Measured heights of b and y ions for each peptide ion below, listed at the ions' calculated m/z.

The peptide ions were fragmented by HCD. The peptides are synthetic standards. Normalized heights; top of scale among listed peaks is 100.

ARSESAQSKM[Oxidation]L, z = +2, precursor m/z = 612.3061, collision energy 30
MZ=228.146|INT=3 <b2>
MZ=279.137|INT=58 <y2>
MZ=365.678|INT=1 <b7++>
MZ=407.232|INT=10 <y3>
MZ=409.194|INT=2 <b8++>
MZ=444.220|INT=7 <b4>
MZ=473.241|INT=9 <b9++>
MZ=494.264|INT=13 <y4>
MZ=531.252|INT=4 <b5>
MZ=546.759|INT=35 <b10++>
MZ=576.788|INT=1 <y10++>
MZ=602.289|INT=12 <b6>
MZ=622.323|INT=2 <y5>
MZ=693.360|INT=1 <y6>
MZ=730.348|INT=39 <b7>
MZ=780.392|INT=3 <y7>
MZ=817.380|INT=30 <b8>
MZ=945.475|INT=100 <b9>
MZ=996.467|INT=2 <y9>

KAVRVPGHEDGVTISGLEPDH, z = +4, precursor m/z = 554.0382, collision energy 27
MZ=156.077|INT=19 <y1>
MZ=271.104|INT=5 <y2>
MZ=305.645|INT=7 <y5++>
MZ=334.156|INT=3 <y6++>
MZ=368.156|INT=62 <y3>
MZ=377.672|INT=15 <y7++>
MZ=382.872|INT=1 <b11+++>
MZ=415.895|INT=3 <b12+++>
MZ=423.259|INT=2 <b8++>
MZ=434.214|INT=2 <y8++>
MZ=449.577|INT=25 <b13+++>
MZ=487.272|INT=3 <b14+++>
MZ=487.780|INT=3 <b9++>
MZ=497.199|INT=23 <y4>
MZ=516.283|INT=14 <b15+++>
MZ=535.290|INT=2 <b16+++>
MZ=545.294|INT=10 <b10++>
MZ=554.377|INT=5 <b5>
MZ=573.804|INT=19 <b11++>
MZ=610.283|INT=12 <y5>
MZ=623.339|INT=53 <b12++>
MZ=667.305|INT=46 <y6>
MZ=673.862|INT=100 <b13++>
MZ=730.404|INT=27 <b14++>
MZ=754.337|INT=66 <y7>
MZ=773.920|INT=6 <b15++>
MZ=802.431|INT=22 <b16++>
MZ=858.973|INT=3 <b17++>
MZ=867.421|INT=5 <y8>
MZ=968.468|INT=2 <y9>

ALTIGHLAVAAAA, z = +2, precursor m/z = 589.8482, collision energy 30
MZ=161.092|INT=79 <y2>
MZ=185.128|INT=18 <b2>
MZ=232.129|INT=13 <y3>
MZ=286.176|INT=8 <b3>
MZ=303.166|INT=5 <y4>
MZ=389.235|INT=9 <b8++>
MZ=402.235|INT=3 <y5>
MZ=438.769|INT=28 <b9++>
MZ=474.287|INT=41 <b10++>
MZ=509.806|INT=10 <b11++>
MZ=593.341|INT=14 <b6>
MZ=706.425|INT=26 <b7>
MZ=777.462|INT=43 <b8>
MZ=876.530|INT=70 <b9>
MZ=947.567|INT=100 <b10>
MZ=994.568|INT=6 <y11>
MZ=1018.604|INT=73 <b11>
MZ=1089.641|INT=4 <b12>

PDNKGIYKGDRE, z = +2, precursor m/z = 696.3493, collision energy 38
MZ=213.087|INT=34 <b2>
MZ=304.162|INT=33 <y2>
MZ=327.130|INT=22 <b3>
MZ=455.225|INT=10 <b4>
MZ=476.210|INT=25 <y4>
MZ=533.288|INT=12 <y9++>
MZ=590.309|INT=16 <y10++>
MZ=604.305|INT=21 <y5>
MZ=767.368|INT=49 <y6>
MZ=880.452|INT=23 <y7>
MZ=937.474|INT=100 <y8>
MZ=1065.569|INT=12 <y9>
MZ=1179.612|INT=10 <y10>
MZ=1294.639|INT=9 <y11>

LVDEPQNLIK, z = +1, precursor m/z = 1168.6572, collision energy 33
MZ=147.113|INT=2 <y1>
MZ=213.160|INT=4 <b2>
MZ=260.197|INT=2 <y2>
MZ=328.187|INT=10 <b3>
MZ=373.281|INT=4 <y3>
MZ=457.229|INT=14 <b4>
MZ=487.324|INT=26 <y4>
MZ=615.382|INT=4 <y5>
MZ=682.341|INT=9 <b6>
MZ=712.435|INT=100 <y6>
MZ=796.384|INT=19 <b7>
MZ=841.478|INT=28 <y7>
MZ=909.468|INT=32 <b8>
MZ=956.505|INT=15 <y8>
MZ=1022.552|INT=8 <b9>
MZ=1055.573|INT=4 <y9>

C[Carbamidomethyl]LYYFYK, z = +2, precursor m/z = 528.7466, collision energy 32
MZ=147.113|INT=29 <y1>
MZ=274.122|INT=38 <b2>
MZ=310.176|INT=68 <y2>
MZ=437.185|INT=21 <b3>
MZ=457.245|INT=52 <y3>
MZ=600.249|INT=3 <b4>
MZ=620.308|INT=44 <y4>
MZ=783.371|INT=100 <y5>
MZ=896.455|INT=16 <y6>